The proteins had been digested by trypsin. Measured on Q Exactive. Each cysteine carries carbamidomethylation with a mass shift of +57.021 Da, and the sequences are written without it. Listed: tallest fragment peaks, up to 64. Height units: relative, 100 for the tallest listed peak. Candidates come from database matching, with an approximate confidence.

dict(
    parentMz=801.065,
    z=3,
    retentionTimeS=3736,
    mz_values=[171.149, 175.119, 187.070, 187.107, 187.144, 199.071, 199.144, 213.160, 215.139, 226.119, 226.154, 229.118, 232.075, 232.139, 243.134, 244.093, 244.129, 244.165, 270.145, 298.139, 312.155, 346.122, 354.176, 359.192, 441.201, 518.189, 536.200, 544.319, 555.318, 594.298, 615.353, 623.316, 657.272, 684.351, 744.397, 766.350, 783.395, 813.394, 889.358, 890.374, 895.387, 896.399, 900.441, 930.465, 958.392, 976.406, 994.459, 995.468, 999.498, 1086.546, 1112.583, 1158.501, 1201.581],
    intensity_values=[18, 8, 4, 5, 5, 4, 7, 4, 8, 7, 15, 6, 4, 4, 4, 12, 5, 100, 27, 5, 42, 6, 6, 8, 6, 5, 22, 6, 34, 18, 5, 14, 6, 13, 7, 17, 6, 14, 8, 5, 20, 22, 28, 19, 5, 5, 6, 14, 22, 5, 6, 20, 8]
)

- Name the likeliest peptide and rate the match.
  QDYEPQGASVTILVSEEPVDPK, almost certain

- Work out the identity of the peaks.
  187.107 [int(SV)], 187.144 [int(TI-CO)], 213.160 [int(LV)], 215.139 [int(TI)], 226.119 [int(PQ)], 226.154 [y2-H2O], 244.093 [b2], 244.165 [y2], 312.155 [int(PVD)], 346.122 [int(SEE)], 354.176 [int(PQGA)], 359.192 [y3], 441.201 [int(EPVD)], 518.189 [b4-H2O], 536.200 [b4], 555.318 [y5], 684.351 [y6], 813.394 [y7], 889.358 [b8], 900.441 [y8], 958.392 [b9-H2O], 976.406 [b9], 999.498 [y9], 1112.583 [y10], 1158.501 [b11-H2O]
Likely also present: ALQGEQGVVECAYVEGDGQYAR, 3+, precursor 800.37. Ions: 175.119 [y1], 594.298 [y5], 766.350 [y7], 783.395 [b8], 895.387 [y8], 994.459 [y9]